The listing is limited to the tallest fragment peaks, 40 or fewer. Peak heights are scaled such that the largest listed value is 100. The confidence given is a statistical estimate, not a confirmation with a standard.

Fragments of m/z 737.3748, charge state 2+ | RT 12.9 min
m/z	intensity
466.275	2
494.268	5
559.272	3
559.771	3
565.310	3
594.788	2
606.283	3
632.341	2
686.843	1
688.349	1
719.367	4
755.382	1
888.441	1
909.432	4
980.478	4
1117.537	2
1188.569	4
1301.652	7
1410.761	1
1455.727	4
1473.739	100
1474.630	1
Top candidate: TAIAHAW(+3.99)LTEGSGR
Confidence: probable, 90%
Other possibilities: none close
Modified residues: oxidation to kynurenine on W7 | Explained intensity: 94% | Organism: Akkermansia muciniphila | Measured neutral mass: 1472.735 Da | Order not fixed by the main ion series: T9-R14
Fragment ions: [(606.283, "y6"), (719.367, "y7"), (909.432, "y8"), (980.478, "y9"), (1117.537, "y10"), (559.272, "y10++"), (1188.569, "y11"), (594.788, "y11++"), (1301.652, "y12"), (686.843, "y13++"), (494.268, "b5"), (565.310, "b6"), (755.382, "b7"), (466.275, "a5"), (1473.739, "prec"), (559.771, "y10++ 13C")]

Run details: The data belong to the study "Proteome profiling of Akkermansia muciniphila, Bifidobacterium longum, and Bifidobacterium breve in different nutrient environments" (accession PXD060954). Taxonomy: Akkermansia muciniphila ATCC BAA-835. Conditions of this sample: strain: ATCC BAA-835; treatment: monoculture; medium: BHI base medium; material: cell pellet; time: 24 h. Proteins were digested with trypsin. The mass spectrometer was timsTOF Pro.